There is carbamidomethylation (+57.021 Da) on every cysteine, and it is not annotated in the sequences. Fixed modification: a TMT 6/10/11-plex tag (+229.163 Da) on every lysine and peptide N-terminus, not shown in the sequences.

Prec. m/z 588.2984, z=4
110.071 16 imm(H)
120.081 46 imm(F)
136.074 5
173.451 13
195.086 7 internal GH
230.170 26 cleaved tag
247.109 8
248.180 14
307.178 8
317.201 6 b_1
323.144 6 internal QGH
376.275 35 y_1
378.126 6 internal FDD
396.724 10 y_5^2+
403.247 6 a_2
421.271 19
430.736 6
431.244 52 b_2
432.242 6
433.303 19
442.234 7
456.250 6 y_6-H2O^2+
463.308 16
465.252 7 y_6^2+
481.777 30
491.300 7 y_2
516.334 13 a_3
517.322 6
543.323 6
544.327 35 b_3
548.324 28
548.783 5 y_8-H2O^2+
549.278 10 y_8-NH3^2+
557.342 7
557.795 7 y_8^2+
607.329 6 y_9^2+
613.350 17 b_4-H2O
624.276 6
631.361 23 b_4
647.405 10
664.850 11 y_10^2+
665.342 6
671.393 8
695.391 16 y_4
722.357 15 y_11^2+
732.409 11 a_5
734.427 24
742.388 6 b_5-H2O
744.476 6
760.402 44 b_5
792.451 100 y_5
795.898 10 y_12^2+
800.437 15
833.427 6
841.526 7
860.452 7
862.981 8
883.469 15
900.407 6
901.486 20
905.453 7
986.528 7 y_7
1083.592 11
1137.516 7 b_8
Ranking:
1. SNLSEFDDVQGHPGFDK - high, 98%
Mods: only the fixed ones
Molecular formula: C98[13C]8H158N24[15N]2O34
Theoretical neutral mass: 2349.1643 Da
Error: +0.1 ppm
Backbone bonds with an ion: 15 of 16
Order not shown by the fragments: G14-F15

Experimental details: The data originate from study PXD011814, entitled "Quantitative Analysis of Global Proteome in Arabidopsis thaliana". In terms of species, the sample is from Arabidopsis thaliana. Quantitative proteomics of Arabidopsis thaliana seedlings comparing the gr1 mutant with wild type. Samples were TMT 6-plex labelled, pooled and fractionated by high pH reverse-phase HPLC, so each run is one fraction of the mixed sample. Sample details: material: seedling. The protease used was trypsin. MS/MS on Q Exactive, fragmentation by HCD.